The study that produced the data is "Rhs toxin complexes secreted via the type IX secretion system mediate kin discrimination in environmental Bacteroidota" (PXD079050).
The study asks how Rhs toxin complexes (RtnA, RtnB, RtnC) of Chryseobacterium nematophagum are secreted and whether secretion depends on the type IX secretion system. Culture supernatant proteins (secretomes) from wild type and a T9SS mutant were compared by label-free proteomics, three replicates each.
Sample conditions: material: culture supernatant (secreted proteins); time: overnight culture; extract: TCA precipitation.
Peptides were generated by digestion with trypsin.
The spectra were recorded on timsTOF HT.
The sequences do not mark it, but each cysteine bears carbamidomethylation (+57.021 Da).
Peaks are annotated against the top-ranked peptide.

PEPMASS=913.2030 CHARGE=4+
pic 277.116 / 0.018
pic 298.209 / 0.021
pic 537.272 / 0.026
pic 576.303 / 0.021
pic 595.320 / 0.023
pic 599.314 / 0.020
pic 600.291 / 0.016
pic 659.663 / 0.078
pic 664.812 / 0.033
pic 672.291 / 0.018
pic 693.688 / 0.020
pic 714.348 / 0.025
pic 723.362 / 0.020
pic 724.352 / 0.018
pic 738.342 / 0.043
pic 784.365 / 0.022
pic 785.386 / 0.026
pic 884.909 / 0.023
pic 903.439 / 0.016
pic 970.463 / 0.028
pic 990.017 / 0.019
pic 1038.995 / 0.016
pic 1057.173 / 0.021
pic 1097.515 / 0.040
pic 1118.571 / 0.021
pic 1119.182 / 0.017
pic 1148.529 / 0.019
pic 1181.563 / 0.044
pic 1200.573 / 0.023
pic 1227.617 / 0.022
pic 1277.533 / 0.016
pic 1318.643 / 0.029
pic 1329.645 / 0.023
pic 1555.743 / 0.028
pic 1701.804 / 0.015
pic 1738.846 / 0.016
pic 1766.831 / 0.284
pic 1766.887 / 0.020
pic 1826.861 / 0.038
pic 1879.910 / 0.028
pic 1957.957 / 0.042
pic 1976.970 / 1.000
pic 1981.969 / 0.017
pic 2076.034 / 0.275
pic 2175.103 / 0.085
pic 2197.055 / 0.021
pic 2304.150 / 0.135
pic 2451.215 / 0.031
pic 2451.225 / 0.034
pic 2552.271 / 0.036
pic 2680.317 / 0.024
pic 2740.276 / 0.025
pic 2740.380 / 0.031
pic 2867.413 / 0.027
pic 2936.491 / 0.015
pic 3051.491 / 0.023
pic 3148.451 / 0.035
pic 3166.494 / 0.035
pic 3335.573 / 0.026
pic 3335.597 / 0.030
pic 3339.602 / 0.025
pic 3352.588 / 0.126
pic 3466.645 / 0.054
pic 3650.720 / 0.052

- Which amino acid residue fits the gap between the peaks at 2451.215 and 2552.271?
  Gap 101.056: threonine (T), residue mass 101.048.

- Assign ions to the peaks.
  595.320 (y4), 1766.831 (y14), 1879.910 (y15 +I), 1976.970 (y16 +P), 659.663 (y16+++), 2076.034 (y17 +V), 2175.103 (y18 +V), 2304.150 (y19 +E), 2451.215 (y20 +F), 2552.271 (y21 +T), 2680.317 (y23 +GA), 3051.491 (y27), 3166.494 (y28 +D), 3352.588 (y29 +W), 298.209 (b3 +AII), 599.314 (b5 +WD), 714.348 (b6 +D), 785.386 (b7 +A), 970.463 (b9 +GQ), 3148.451 (y28-H2O), 3335.573 (y29-NH3), 1181.563 (b12-H2O)

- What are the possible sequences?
  AIIWDDAGQGATFEVVPIPDDMKDEVLEYREK
Certainty: 99%

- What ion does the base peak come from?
  What appears at m/z 1976.970 is y16, namely the last 16 residues (PIPDDMKDEVLEYREK), charge 1+.

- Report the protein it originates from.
  Elongation factor G (fusA, A0A3M7LG00), residues 194 to 225.